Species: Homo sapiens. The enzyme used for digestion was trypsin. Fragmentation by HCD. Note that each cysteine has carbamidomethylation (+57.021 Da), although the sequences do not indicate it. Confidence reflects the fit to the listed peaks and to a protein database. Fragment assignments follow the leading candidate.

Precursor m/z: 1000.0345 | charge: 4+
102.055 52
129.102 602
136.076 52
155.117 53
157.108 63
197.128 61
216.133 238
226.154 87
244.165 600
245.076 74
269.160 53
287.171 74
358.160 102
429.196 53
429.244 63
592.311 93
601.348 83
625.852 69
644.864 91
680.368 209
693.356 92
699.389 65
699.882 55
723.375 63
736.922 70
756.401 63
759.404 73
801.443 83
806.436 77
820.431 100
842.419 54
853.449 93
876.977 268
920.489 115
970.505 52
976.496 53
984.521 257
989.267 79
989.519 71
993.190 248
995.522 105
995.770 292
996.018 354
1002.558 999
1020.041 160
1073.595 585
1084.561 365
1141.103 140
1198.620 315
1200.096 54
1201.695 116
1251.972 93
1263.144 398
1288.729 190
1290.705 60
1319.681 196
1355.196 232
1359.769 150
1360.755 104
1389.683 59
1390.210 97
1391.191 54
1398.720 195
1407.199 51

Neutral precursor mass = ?
In daltons, 3996.109, from (m/z − 1.00728) × 4.

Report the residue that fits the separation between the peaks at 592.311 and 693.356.
The spacing comes out at 101.045. That corresponds to threonine (T), residue mass 101.048.

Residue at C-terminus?
Residue: lysine (K).

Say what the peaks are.
y2 (244.17), y4 (429.24), y5 (592.31), y6 (693.36), y7 (806.44), y9 (1002.56), y10 (1073.60), y11 (1201.70), y11++ (601.35), y12 (1288.73), y12++ (644.86), y13 (1359.77), y14++ (736.92), y15++ (801.44), b9 (853.45), b12++ (625.85), b13++ (699.39), b14++ (756.40), b15++ (820.43), b16++ (876.98), b17++ (920.49), b18++ (984.52), b19++ (1020.04), b19+++ (680.37), b20++ (1084.56), b20+++ (723.38), b21++ (1141.10), b22++ (1198.62), b23++ (1263.14), b23+++ (842.42), b24++ (1319.68), b25++ (1355.20), b26++ (1398.72), b35+++ (1251.97), y1-H2O (129.10), y2-H2O (226.15), b26-NH3++ (1390.21), prec-H2O++++ (995.52), prec-NH3++++ (995.77), int. PV (197.13), int. SK (216.13), int. DE (245.08), int. ASK-H2O (269.16), int. ASK (287.17), int. ELD (358.16), int. AELD (429.20), immonium E (102.06), immonium Y (136.08), prec-NH3++++ isotope (996.02)

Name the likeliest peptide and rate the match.
1) RPTVGIGGDRLQFNQLSQAELDELASKAPVLTYGQPK [0.99]

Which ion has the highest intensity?
m/z: 1002.558 | Ion: y9 | Description: the last 9 residues (PVLTYGQPK), charge 1+

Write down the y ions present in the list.
y2, y4, y5, y6, y7, y9, y10, y11, y12, y13, y14 and y15.